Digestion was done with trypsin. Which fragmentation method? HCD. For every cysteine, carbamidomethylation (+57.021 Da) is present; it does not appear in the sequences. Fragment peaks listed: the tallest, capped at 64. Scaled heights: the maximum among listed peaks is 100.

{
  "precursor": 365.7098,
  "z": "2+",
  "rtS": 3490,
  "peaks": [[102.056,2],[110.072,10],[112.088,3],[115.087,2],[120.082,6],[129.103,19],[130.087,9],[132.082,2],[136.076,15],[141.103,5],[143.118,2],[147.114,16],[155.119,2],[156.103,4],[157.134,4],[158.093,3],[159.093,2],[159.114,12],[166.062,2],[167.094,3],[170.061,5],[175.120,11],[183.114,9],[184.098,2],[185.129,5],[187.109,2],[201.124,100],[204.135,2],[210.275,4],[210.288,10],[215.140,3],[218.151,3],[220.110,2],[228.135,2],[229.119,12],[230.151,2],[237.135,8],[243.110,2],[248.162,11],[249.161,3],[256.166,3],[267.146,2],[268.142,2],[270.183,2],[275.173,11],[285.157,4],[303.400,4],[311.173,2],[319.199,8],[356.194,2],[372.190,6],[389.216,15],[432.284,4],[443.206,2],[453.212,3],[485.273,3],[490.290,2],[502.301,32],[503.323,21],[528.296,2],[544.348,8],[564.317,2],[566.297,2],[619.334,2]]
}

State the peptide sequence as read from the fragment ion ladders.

Since the precursor at m/z 365.7098 has charge 2+, its neutral mass is 729.405 Da.

y ladder from the C-terminus, baseline water + proton = 19.018:
y1 147.114: +128.096 = K
y2 218.151: +71.037 = A
y3 275.173: +57.022 = G
y4 389.216: +114.043 = N
y5 502.301: +113.085 = L/I
The whole peptide (MH+) lies 228.11 above the last y ion, matching perhaps D + L/I, or E + V, or M + P (order unknown)

What the steps support is {228.11}LNGAK; they leave the rest open. L = Leu or Ile.

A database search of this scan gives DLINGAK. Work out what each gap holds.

The gap of 228.11 is DL, calculated 228.111.
Total: 729.402 Da calculated, 729.405 Da from the precursor.

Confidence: confident, 98%
Peak labels:
147.114 → y1
218.151 → y2
275.173 → y3
389.216 → y4
502.301 → y5
229.119 → b2
129.103 → y1-H2O
130.087 → y1-NH3
372.190 → y4-NH3
485.273 → y5-NH3
566.297 → b6-H2O
201.124 → a2
228.135 → internal IN
243.110 → internal NGA
285.157 → internal ING
356.194 → internal INGA